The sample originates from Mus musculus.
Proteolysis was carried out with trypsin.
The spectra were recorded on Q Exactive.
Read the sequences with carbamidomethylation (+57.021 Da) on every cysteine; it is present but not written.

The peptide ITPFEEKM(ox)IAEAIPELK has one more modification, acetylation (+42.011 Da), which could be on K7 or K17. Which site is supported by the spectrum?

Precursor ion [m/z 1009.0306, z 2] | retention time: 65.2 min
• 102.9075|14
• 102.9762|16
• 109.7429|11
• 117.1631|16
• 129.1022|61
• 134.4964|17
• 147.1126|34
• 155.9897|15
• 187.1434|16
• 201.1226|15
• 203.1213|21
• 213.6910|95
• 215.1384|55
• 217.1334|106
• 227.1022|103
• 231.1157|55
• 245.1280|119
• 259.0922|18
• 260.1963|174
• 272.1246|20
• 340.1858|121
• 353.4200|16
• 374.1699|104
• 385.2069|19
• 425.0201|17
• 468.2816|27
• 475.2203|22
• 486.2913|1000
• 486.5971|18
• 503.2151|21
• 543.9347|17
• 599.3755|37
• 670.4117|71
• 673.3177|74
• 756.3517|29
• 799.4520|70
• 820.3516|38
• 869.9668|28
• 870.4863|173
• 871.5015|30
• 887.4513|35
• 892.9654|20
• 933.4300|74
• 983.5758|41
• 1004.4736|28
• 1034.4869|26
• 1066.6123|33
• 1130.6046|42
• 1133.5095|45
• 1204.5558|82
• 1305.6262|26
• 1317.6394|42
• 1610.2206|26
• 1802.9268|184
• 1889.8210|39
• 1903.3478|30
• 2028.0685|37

Supporting ion data: y2 at 260.1963, y4 at 486.2913 and y8 at 870.4863. Fit: K7, not K17. Assigned site K7: ITPFEEK(ac)M(ox)IAEAIPELK.

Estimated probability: 99%
Fragment assignments: 129.1022 (y1-H2O), 147.1126 (y1), 187.1434 (a2), 215.1384 (b2), 217.1334 (internal PF-CO), 227.1022 (internal PE), 245.1280 (internal PF), 259.0922 (internal EE), 260.1963 (y2), 272.1246 (internal AEA), 340.1858 (internal IPE), 374.1699 (internal PFE), 385.2069 (internal IAEA), 468.2816 (y4-H2O), 475.2203 (internal TPFE), 486.2913 (y4), 503.2151 (internal PFEE), 599.3755 (y5), 670.4117 (y6), 673.3177 (internal PFEEK(ac)), 799.4520 (y7), 820.3516 (internal PFEEK(ac)M(ox)), 870.4863 (y8), 887.4513 (b7), 892.9654 (y15-H2O++), 983.5758 (y9), 1034.4869 (b8), 1066.6123 (y10-CH4SO), 1130.6046 (y10), 1802.9268 (y15)